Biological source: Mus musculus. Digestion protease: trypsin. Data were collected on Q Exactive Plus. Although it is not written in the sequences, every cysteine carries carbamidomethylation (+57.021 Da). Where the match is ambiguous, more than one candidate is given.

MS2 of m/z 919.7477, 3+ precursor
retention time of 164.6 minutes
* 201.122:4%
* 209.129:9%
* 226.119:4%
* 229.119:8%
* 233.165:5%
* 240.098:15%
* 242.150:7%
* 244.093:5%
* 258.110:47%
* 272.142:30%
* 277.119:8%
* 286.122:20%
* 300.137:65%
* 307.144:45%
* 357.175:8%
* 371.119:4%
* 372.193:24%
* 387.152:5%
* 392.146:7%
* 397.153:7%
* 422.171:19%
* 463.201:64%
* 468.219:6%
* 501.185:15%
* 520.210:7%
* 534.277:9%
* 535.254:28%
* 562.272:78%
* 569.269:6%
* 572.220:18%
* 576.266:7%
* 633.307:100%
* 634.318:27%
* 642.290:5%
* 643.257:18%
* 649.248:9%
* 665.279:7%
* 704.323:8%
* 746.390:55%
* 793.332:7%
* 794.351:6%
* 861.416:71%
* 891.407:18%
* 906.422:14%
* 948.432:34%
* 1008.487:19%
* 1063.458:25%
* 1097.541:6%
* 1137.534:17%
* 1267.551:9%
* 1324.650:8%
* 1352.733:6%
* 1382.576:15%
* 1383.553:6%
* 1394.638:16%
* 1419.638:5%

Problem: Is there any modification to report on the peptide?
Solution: No, nothing to report.

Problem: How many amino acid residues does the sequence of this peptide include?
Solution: Length: 24 residues.

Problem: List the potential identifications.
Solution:
- DGESYLQLQDLLDGFDGPCVLDCK (confidence 99%)

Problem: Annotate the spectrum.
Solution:
ion	m/z
y2	307.144
internal LQD	357.175
b4-H2O	371.119
y3	422.171
y4	535.254
y5	634.318
b6	665.279
b7	793.332
y6	794.351
y7	891.407
b8	906.422
y8	948.432
y9	1063.458
y11	1267.551
y12	1382.576

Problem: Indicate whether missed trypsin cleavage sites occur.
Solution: No site was missed.

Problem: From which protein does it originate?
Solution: Inositol-trisphosphate 3-kinase A (Itpka, Q8R071), residues 239 to 262.

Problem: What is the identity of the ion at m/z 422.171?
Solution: m/z 422.171 is y3: the last 3 residues (DCK), charge 1+.

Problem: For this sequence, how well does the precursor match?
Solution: The calculated m/z comes out at 919.7509, for an error of -3.5 ppm.